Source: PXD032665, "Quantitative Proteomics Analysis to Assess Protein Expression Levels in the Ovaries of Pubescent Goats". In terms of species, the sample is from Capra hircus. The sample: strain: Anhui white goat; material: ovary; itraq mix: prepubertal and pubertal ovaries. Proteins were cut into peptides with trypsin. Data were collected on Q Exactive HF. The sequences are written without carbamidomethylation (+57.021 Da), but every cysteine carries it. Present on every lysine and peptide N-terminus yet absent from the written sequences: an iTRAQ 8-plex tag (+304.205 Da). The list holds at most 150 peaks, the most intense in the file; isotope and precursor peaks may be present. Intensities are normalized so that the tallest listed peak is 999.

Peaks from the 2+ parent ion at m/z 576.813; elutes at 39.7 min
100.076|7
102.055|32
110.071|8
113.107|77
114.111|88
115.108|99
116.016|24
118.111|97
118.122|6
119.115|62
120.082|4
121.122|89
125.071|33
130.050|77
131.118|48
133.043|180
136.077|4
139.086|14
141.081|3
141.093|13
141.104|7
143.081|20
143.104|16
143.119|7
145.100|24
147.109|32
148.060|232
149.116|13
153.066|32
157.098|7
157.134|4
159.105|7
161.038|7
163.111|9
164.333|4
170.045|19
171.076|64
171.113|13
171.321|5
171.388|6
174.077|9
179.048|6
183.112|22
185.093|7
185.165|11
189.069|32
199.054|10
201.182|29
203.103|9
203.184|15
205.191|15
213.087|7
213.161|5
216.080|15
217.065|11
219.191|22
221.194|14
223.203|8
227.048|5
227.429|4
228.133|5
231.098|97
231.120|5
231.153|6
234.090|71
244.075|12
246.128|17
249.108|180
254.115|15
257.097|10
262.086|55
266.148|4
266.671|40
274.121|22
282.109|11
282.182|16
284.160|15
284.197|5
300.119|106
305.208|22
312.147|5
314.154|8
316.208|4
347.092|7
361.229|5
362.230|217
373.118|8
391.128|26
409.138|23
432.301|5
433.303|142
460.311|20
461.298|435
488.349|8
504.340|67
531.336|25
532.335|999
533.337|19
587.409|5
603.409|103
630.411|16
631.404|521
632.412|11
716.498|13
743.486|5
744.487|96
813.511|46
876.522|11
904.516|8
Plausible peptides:
* GVAVLCTE: 0.99
Mods: only the fixed ones | Elemental formula: C42[13C]7H85N12[15N]O16S | Calculated monoisotopic mass: 1151.6163 Da | Intensity explained: 78% | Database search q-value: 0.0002 | Precursor neutral mass: 1151.611 Da | Order not fixed by the main ion series: none
Ion assignments: 102.055 imm(E), 113.107 tag reporter, 114.111 tag reporter, 115.108 tag reporter, 118.111 tag reporter, 118.122 tag reporter, 119.115 tag reporter, 121.122 tag reporter, 130.050 y1-H2O+, 133.043 imm(C(cam)), 148.060 y1+, 171.113 internal VA, 231.098 y2-H2O+, 234.090 internal CT-CO, 244.075 internal CT-H2O, 249.108 y2+, 262.086 internal CT, 274.121 internal LC, 284.197 internal AVL, 362.230 b1+, 391.128 y3-H2O+, 409.138 y3+, 433.303 a2+, 461.298 b2+, 504.340 a3+, 532.335 b3+, 533.337 b3+ isotope, 603.409 a4+, 631.404 b4+, 632.412 b4+ isotope, 744.487 b5+, 876.522 a6+, 904.516 b6+